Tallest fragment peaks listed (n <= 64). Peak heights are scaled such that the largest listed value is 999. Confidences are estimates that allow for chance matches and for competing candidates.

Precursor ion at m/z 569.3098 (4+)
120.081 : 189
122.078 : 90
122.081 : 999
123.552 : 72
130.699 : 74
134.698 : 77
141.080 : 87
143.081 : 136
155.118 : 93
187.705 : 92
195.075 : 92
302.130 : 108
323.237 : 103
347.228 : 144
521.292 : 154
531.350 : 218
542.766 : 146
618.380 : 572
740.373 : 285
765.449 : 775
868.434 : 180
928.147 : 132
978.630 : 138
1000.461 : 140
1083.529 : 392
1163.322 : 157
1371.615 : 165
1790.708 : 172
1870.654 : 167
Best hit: SMTGHLLGATGGIEAIFSALSIK, 0.90
Mods: none; Molecular formula: C101H168N26O31S; Monoisotopic mass: 2273.2090 Da; Error: +0.5 ppm; Bonds covered: 7 of 22; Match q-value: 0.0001; Stretches of unproven order: S1-L7, G8-A9, T10-G12, I13-I16, A19-L20, S21-K23
Fragment ions: {"y3": 347.23, "y5": 531.35, "y6": 618.38, "y7": 765.45, "b7": 740.37, "b9": 868.43, "b12": 1083.53, "imm. F": 120.08}

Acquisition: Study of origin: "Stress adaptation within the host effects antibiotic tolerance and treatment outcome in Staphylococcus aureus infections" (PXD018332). Sample organism: Staphylococcus aureus. The enzyme used for digestion was trypsin. The spectra were recorded on Q Exactive.